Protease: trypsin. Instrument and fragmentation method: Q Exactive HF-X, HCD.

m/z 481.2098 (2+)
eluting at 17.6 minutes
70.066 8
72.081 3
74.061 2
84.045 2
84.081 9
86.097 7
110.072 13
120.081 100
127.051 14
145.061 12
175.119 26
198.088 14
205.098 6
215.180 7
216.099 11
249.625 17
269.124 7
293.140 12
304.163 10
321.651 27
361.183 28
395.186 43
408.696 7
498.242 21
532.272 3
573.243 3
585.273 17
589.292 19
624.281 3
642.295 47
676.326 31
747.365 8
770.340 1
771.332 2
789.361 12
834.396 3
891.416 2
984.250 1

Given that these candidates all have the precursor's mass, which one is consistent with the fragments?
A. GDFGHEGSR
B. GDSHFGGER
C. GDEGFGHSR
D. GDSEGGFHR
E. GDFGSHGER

E. Looking at matched b and y ions, we get 7 for A, 5 for B, 3 for C, 3 for D and 11 for E.

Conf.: 99%
Interpreted peaks: 84.045 imm. E-H2O, 110.072 imm. H, 120.081 imm. F, 145.061 a2+, 175.119 y1+, 205.098 FG internal, 249.625 y4++, 293.140 y5++, 304.163 y2+, 321.651 y6++, 361.183 y3+, 395.186 y7++, 498.242 y4+, 585.273 y5+, 624.281 y6-H2O+, 642.295 y6+, 789.361 y7+
Likely interfering peptide: AGSASGVEER/2 at m/z 481.73, with 216.099 b3+, 532.272 y4+, 589.292 y5+, 676.326 y6+, 747.365 y7+, 834.396 y8+, 891.416 y9+